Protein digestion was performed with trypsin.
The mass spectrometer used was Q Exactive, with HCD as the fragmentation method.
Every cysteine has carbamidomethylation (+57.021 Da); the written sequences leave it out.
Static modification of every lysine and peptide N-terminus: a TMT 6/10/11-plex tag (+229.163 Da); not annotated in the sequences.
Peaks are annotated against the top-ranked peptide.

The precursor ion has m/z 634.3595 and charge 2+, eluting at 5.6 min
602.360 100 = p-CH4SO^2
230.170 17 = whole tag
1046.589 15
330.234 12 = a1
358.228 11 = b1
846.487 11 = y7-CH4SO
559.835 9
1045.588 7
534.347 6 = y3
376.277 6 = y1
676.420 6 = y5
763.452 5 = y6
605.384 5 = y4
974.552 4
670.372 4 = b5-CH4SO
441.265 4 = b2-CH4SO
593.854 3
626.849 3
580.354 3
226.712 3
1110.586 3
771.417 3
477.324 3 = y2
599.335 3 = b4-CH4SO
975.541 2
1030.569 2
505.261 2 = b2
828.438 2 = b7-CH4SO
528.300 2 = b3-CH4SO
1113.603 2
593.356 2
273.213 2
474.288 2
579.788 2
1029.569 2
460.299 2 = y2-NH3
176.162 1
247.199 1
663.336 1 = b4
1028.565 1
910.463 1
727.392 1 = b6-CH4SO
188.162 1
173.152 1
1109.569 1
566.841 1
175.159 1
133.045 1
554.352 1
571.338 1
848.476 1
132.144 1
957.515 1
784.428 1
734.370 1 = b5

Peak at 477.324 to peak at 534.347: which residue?
A difference of 57.023 is observed; it matches glycine (G), residue mass 57.021.

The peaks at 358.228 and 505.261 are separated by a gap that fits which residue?
A residue mass of 147.035, that of methionine (M) with oxidation, matches the observed gap of 147.033.

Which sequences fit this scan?
QM(+15.99)SAAGTK
Confidence: high, 90%

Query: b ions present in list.
b1, b2, b4 and b5.